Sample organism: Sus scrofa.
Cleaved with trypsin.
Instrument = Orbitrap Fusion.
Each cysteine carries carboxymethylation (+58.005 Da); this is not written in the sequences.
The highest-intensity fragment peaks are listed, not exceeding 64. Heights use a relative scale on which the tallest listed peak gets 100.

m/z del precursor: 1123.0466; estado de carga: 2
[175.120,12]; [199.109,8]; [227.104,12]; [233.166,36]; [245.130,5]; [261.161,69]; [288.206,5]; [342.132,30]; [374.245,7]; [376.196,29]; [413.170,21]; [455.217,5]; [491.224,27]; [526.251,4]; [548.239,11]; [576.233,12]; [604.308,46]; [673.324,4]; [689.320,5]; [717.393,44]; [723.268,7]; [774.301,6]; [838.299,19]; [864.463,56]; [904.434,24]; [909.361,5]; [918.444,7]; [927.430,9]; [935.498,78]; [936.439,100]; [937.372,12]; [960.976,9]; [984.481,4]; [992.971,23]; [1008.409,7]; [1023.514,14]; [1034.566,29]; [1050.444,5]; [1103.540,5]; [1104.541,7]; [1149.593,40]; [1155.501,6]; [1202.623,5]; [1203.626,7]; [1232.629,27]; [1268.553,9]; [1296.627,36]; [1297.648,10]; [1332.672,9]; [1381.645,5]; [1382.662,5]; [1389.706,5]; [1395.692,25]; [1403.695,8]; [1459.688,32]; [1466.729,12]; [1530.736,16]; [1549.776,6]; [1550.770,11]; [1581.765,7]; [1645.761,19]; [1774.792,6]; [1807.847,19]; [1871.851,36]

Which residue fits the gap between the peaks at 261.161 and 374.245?
They sit 113.084 apart, and that matches leucine or isoleucine (L/I) (residue mass 113.084).

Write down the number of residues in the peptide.
A total of 19 residues.

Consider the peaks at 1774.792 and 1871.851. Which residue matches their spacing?
With a residue mass of 97.053, proline (P) matches the gap of 97.059.

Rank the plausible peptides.
1. IFLPEDAYM[Oxidation]DVAFLLDNSR [99%]

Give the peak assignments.
175.12: y1+, 199.11: int PE-CO, 227.10: int PE, 233.17: a2+, 261.16: b2+, 342.13: int PED, 374.25: b3+, 376.20: y3+, 413.17: int PEDA, 455.22: int LPED, 491.22: y4+, 576.23: int PEDAY, 604.31: y5+, 717.39: y6+, 723.27: int PEDAYM[Oxidation], 864.46: y7+, 904.43: y16-CH4SO++, 927.43: y16-H2O++, 935.50: y8+, 936.44: y16++, 960.98: y17-CH4SO++, 992.97: y17++, 1034.57: y9+, 1149.59: y10+, 1232.63: y11-CH4SO+, 1296.63: y11+, 1381.65: b12+, 1395.69: y12-CH4SO+, 1459.69: y12+, 1466.73: y13-CH4SO+, 1530.74: y13+, 1581.77: y14-CH4SO+, 1645.76: y14+, 1774.79: y15+, 1807.85: y16-CH4SO+, 1871.85: y16+

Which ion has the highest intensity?
At m/z 936.439 the ion is y16++, which denotes the last 16 residues (PEDAYMDVAFLLDNSR), charge 2+.

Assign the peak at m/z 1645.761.
Identity of m/z 1645.761: y14+ - the last 14 residues (DAYMDVAFLLDNSR), charge 1+.

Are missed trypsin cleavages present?
There are none.